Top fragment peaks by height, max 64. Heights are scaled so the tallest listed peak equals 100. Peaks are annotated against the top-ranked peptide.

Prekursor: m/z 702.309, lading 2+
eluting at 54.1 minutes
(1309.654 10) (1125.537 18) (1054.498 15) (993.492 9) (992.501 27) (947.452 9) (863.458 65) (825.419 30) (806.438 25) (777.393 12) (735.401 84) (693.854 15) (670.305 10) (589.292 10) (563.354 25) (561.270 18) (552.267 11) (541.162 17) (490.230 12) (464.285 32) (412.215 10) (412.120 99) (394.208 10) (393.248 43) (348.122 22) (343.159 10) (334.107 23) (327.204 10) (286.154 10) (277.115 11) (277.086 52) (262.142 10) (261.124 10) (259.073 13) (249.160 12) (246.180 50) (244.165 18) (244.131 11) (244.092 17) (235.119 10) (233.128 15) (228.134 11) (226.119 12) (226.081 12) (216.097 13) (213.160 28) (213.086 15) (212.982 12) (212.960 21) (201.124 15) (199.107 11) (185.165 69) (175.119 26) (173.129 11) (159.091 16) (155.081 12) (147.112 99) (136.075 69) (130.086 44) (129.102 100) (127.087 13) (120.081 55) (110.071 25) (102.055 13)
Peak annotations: 147.112 y1 +K | 246.180 y2 +V | 393.248 y3 +F | 464.285 y4 +A | 563.354 y5 +V | 735.401 y7 +GD | 806.438 y8 +A | 863.458 y9 +G | 992.501 y10 +E | 412.120 b3 +C(triox)LM(ox) | 541.162 b4 +E | 129.102 y1-H2O | 130.086 y1-NH3 | 561.270 y11-H2O²⁺ | 348.122 b3-CH4SO | 244.092 internal-AGD | 259.073 internal-M(ox)E-H2O | 261.124 internal-LM(ox) | 277.086 internal-M(ox)E | 334.107 internal-M(ox)EG | 343.159 internal-AGDV | 102.055 imm E | 120.081 imm F
Rank 1: C(triox)LM(ox)EGAGDVAFVK
Estimated probability: 0.85
Elemental formula: C58H94N14O22S2 | Calculated mass: 1402.6109 Da | Share of listed intensity explained: 58% | Bonds covered: 9 of 12 | Species: Bos taurus | Order not fixed by the main ion series: C1-M3, G7-D8

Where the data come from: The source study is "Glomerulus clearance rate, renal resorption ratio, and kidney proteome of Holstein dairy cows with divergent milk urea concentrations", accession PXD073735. The sample originates from Bos taurus. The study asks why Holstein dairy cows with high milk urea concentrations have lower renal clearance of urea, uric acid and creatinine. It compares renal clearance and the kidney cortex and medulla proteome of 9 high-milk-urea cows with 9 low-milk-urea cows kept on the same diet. Conditions of this sample: strain: German Holstein; material: kidney cortex and medulla; medium: total mixed ration, 15% crude protein. The enzyme used for digestion was trypsin. Instrument for these spectra: Q Exactive HF.